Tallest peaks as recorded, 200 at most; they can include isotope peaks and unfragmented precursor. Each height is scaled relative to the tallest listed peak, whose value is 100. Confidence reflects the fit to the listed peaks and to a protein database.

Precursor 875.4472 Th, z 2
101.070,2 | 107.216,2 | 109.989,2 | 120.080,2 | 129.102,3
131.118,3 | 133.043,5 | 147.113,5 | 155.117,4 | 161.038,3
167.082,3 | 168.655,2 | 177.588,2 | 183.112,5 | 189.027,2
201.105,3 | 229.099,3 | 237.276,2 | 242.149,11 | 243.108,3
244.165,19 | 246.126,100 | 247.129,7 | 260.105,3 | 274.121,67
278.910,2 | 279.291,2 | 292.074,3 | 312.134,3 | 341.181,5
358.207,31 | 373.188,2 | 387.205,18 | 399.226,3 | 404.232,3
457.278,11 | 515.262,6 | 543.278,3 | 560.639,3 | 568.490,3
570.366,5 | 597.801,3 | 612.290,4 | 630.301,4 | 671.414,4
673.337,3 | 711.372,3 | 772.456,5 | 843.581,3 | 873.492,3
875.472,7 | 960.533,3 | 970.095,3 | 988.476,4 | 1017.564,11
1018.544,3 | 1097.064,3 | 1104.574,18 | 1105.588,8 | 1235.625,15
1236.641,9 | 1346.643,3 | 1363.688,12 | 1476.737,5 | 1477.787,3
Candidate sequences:
1) C(cam)IIQMSGSTTTIVNPK - 99%
Chemical formula: C73H128N20O25S2
Theoretical neutral mass: 1748.8801 Da
Error: -0.1 ppm
Bonds covered: 14 of 15
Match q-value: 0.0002
Observed mass: 1748.880 Da
Residues the ladder does not order: C1-I2
Fragment assignments:
* 101.070 = immonium Q
* 129.102 = y1-H2O
* 133.043 = a1
* 147.113 = y1
* 242.149 = int. IQ
* 244.165 = y2
* 246.126 = a2
* 247.129 = a2 iso1
* 260.105 = int. QM
* 274.121 = b2
* 341.181 = y3-NH3
* 358.207 = y3
* 373.188 = int. IQM
* 387.205 = b3
* 457.278 = y4
* 515.262 = b4
* 570.366 = y5
* 671.414 = y6
* 673.337 = y13-H2O++
* 772.456 = y7
* 873.492 = y8
* 960.533 = y9
* 1017.564 = y10
* 1104.574 = y11
* 1235.625 = y12
* 1346.643 = y13-NH3
* 1363.688 = y13

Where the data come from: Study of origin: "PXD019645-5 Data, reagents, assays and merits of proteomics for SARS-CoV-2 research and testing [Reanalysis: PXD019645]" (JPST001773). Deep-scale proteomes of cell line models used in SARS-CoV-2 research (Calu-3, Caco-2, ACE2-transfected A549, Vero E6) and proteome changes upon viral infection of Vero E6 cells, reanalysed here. Enzyme used for proteolysis: trypsin. The mass spectrometer was Orbitrap Fusion Lumos.